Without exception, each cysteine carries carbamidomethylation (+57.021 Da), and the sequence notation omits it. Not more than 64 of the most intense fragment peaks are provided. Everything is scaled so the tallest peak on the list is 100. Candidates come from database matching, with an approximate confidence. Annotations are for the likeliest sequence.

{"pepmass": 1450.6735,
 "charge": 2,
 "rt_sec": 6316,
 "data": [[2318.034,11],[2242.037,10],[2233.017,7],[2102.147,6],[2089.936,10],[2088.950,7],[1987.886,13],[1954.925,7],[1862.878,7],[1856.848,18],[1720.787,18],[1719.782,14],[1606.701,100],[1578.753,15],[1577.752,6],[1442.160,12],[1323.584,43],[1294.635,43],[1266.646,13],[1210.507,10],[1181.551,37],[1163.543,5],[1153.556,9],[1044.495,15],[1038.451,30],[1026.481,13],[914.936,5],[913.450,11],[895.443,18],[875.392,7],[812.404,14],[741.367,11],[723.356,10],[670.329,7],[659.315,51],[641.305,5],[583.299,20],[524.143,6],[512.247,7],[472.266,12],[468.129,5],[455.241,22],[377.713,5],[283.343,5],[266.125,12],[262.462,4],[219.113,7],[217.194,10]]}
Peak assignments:
512.25,y4+
659.32,y5+
875.39,y7+
1038.45,y8+
1210.51,y10+
1323.58,y11+
1606.70,y14+
1719.78,y15+
1856.85,y16+
1987.89,y17+
2088.95,y18+
2318.03,y21+
219.11,b2+
455.24,b4+
583.30,b5+
670.33,b6+
741.37,b7+
812.40,b8+
913.45,b9+
1044.50,b10+
1181.55,b11+
1294.64,b12+
1577.75,b15+
1862.88,b18+
2242.04,b21+
641.31,y5-H2O+
723.36,b7-H2O+
895.44,b9-H2O+
1026.48,b10-H2O+
1163.54,b11-H2O+
1153.56,a11+
1266.65,a12+
1442.16,p-NH3++
266.13,int HQ
1720.79,y15+ isotope
2089.94,y18+ isotope
Best hit: AFVHQSAATMHLPADIGDYTDFYSSR (almost certain)
Modifications: none
Elemental formula: C129H186N34O41S
Precursor mass error: +3.1 ppm
Share of listed intensity explained: 88%
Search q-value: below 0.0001
Neutral mass: 2899.332 Da
Order not fixed by the main ion series: A1-F2, V3-H4, P13-D15, G17-D18, T20-D21, Y23-R26

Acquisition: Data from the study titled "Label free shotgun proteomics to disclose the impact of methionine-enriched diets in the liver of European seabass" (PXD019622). The sample was obtained from Dicentrarchus labrax. Sample details: material: liver; time: 85 days of feeding. Proteolytic enzyme: trypsin. MS used: Q Exactive.